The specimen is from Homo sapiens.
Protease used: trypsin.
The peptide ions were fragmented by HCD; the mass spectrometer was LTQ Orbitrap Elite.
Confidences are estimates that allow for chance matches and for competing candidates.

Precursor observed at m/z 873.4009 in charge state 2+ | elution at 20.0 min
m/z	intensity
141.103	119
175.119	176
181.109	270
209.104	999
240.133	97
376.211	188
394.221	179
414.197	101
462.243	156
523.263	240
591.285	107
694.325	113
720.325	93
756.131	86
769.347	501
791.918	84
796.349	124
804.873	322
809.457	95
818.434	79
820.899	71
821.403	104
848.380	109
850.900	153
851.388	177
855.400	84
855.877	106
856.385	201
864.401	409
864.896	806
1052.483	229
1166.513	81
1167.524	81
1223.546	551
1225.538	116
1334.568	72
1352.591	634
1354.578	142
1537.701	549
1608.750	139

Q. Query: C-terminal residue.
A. Arginine, i.e. R.

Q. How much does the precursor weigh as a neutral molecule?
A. 1744.787 Da; that is (m/z − 1.00728) times 2.

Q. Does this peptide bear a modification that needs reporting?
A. Yes. Modification list: carbamidomethylation on K3.

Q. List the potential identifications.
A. HAK[Carbamidomethyl]EGNGFQEETWR (90%)

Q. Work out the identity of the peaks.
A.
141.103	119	none
175.119	176	y1
181.109	270	a2
209.104	999	b2
240.133	97	none
376.211	188	b3-H2O
394.221	179	b3
414.197	101	none
462.243	156	y3
523.263	240	b4
591.285	107	y4
694.325	113	b6
720.325	93	y5
756.131	86	none
769.347	501	y12^2+
791.918	84	none
796.349	124	y13-NH3^2+
804.873	322	y13^2+
809.457	95	none
818.434	79	none
820.899	71	none
821.403	104	none
848.380	109	y6
850.900	153	none
851.388	177	none
855.400	84	none
855.877	106	none
856.385	201	none
864.401	409	p-H2O^2+
864.896	806	p-NH3^2+
1052.483	229	y8
1166.513	81	y9
1167.524	81	y9 iso1
1223.546	551	y10
1225.538	116	none
1334.568	72	y11-H2O
1352.591	634	y11
1354.578	142	none
1537.701	549	y12
1608.750	139	y13

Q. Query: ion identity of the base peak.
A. The ion b2 gives the peak at m/z 209.104; it corresponds to the first 2 residues (HA), charge 1+.

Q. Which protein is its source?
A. Cyclic GMP-AMP synthase (CGAS, Q8N884), residues 363 to 376.

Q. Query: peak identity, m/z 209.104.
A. m/z 209.104 is due to b2, that is, the first 2 residues (HA), charge 1+.